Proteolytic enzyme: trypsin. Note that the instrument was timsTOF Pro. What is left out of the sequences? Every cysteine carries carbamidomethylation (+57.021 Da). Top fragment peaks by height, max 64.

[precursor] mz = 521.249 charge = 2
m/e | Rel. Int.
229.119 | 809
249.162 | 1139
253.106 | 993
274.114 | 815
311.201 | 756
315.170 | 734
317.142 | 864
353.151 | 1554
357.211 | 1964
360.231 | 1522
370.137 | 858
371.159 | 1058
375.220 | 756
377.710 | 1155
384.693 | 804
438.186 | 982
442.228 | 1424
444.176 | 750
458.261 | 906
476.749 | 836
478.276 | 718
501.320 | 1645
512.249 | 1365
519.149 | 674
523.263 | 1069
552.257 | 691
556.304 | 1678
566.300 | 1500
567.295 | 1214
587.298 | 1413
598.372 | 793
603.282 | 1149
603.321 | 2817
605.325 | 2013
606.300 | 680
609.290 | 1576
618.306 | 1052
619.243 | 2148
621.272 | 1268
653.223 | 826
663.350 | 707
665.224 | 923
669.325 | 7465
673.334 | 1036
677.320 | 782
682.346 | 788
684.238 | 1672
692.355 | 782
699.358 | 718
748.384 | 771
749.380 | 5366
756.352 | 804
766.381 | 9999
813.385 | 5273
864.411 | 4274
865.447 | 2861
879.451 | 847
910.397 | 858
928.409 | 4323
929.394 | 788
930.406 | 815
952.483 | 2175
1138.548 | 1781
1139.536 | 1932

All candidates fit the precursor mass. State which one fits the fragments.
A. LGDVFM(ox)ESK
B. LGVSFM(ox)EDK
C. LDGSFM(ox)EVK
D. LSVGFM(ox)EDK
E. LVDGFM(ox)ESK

Candidate C. Per candidate, the matched b and y ions number 2 for A, 2 for B, 6 for C, 2 for D and 1 for E.

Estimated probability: 0.99
Assignments:
b2: 229.119
y3-H2O: 357.211
y3: 375.220
y4-CH4SO: 458.261
precursor-H2O++: 512.249
y5-CH4SO: 605.325
y5: 669.325
y7-CH4SO: 749.380
y6: 756.352
y7: 813.385
y8-CH4SO: 864.411
y8-H2O: 910.397
y8: 928.409